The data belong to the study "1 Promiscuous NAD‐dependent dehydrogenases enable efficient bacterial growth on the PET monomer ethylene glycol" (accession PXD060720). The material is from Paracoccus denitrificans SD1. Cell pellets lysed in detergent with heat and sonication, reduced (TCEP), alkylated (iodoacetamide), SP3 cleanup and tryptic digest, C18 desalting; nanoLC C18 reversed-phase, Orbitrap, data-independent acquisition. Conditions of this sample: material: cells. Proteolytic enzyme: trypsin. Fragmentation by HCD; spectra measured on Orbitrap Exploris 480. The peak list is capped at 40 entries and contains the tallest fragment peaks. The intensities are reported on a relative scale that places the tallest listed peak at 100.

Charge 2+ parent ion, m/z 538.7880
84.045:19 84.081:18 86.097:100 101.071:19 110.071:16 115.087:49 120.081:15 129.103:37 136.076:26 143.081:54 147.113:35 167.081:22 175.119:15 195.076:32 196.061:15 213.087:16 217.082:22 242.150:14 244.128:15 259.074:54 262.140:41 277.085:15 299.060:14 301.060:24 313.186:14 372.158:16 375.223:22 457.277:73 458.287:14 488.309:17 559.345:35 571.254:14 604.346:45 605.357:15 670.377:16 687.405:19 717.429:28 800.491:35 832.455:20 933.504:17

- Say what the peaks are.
  84.045 is Imm-E-H2O | 84.081 is Imm-K-NH3 | 86.097 is Imm-L/I | 101.071 is Imm-Q | 129.103 is y1-H2O+ | 147.113 is y1+ | 213.087 is b2-CH4SO+ | 244.128 is y2-H2O+ | 259.074 is b2-H2O+ | 262.140 is y2+ | 277.085 is b2+ | 313.186 is int(LQA) | 372.158 is b3-H2O+ | 375.223 is y3+ | 488.309 is y4+ | 559.345 is y5+ | 571.254 is b5-H2O+ | 670.377 is y6-NH3+ | 687.405 is y6+ | 800.491 is y7+

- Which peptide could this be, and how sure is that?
    EM(+15.99)LQALIDK (confidence 99%)

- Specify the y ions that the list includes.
  y1, y2, y3, y4, y5, y6 and y7.

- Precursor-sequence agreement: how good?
  The calculated value is m/z 538.7864, and the resulting error is +2.9 ppm.